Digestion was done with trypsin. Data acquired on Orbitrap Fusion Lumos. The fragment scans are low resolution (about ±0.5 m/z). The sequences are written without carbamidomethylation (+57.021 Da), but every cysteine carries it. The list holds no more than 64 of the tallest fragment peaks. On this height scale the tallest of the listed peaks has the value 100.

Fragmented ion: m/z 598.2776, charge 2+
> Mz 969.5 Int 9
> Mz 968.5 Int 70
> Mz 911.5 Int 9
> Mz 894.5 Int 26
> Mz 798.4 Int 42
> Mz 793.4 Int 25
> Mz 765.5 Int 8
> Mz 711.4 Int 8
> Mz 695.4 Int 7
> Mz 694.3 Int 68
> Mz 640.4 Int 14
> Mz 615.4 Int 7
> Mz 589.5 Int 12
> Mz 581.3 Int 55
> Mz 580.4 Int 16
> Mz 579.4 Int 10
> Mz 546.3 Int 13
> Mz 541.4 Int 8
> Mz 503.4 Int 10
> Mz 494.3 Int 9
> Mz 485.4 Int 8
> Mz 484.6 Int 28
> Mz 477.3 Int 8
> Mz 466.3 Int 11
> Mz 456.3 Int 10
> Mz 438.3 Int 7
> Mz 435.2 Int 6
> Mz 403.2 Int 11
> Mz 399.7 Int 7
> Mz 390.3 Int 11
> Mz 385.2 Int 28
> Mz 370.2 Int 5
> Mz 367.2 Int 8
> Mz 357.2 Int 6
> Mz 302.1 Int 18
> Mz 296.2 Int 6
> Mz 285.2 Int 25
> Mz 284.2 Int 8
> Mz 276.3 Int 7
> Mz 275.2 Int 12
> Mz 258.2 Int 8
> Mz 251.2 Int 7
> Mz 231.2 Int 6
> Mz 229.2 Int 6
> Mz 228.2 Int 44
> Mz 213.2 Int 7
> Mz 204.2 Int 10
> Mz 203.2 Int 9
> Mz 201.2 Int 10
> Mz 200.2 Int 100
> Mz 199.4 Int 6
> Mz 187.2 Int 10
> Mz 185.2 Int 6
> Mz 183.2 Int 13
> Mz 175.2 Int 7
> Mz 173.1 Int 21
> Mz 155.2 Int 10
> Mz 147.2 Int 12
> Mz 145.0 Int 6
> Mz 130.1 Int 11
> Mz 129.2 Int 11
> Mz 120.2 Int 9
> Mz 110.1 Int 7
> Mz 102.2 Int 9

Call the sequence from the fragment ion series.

From precursor m/z 598.2776 and charge 2+, the neutral mass comes to 1194.541 Da.

The y ladder begins at 19.018 (water plus a proton) and is read from the C-terminus:
y1 147.2: +128.2 = K/Q
y 494.3: +347.1 = an unread stretch
y 581.3: +87.0 = S
y 694.3: +113.0 = L/I
y 793.4: +99.1 = V
y 894.5: +101.1 = T
Subtracting the last y ion from MH+: 301.0 = a gap (could be D + W, in either order)

b series, reading in from the N-terminus, initial value a proton (1.007):
b2 173.1: +172.1 = a gap (could be A + T, or D + G, in either order)
b3 302.1: +129.0 = E
b4 403.2: +101.1 = T
b6 615.4: +212.2 = a gap (could be D + P, or L/I + V, in either order)

From these steps alone: (172.1 Da)ETVLS(347.1 Da)(K/Q). Read L as L or I.

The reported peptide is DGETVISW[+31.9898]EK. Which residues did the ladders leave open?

172.1: DG, 172.048 by calculation
347.1: W[+31.9898]E, 347.112 by calculation
The whole peptide comes to 1194.540 Da, against 1194.541 measured.

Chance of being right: 90%
Assigned peaks:
- y1, 147.2
- y3, 494.3
- y4, 581.3
- y5, 694.3
- y6, 793.4
- y7, 894.5
- b2, 173.1
- b3, 302.1
- b4, 403.2
- b6, 615.4
- y1-18, 129.2
- y2-18, 258.2
- y3-17, 477.3
- b2-18, 155.2
- b3-18, 284.2
- b4-18, 385.2
- a2, 145.0
- precursor-18^2+, 589.5
- y5 M+1, 695.4